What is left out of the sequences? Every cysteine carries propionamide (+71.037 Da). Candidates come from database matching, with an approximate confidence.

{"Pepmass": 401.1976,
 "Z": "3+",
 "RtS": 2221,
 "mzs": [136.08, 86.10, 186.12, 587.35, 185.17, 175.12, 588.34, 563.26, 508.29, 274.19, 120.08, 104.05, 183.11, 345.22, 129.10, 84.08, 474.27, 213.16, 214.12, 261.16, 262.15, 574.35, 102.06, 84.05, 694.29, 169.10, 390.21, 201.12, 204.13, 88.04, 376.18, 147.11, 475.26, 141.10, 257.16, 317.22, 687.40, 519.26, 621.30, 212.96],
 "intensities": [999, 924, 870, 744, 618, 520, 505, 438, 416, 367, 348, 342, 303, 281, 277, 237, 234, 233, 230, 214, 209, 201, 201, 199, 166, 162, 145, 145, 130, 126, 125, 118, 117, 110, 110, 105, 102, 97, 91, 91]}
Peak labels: imm Q-NH3 = 84.05 | imm D = 88.04 | imm M = 104.05 | imm Y = 136.08 | y1 = 175.12 | y2-NH3 = 257.16 | y2 = 274.19 | y3 = 345.22 | y4 = 508.29 | b4 = 563.26 | b5 = 694.29
Proposed peptides:
#1 RQDYMYAVR - confident, 99%
Elemental formula: C52H80N16O15S
Monoisotopic mass: 1200.5710 Da
Precursor mass error: -0.0 ppm
Share of listed intensity explained: 33%
From protein: NADH dehydrogenase [ubiquinone] 1 subunit C2 (NDUFC2, Q02827)
Protein positions: 78-86
Protein's organism: Bos taurus

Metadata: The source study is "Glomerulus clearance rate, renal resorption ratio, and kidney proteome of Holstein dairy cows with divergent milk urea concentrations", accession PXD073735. Species: Bos taurus. Conditions of this sample: strain: German Holstein; material: kidney cortex and medulla; medium: total mixed ration, 15% crude protein. Digested with trypsin. Instrument for these spectra: Q Exactive HF.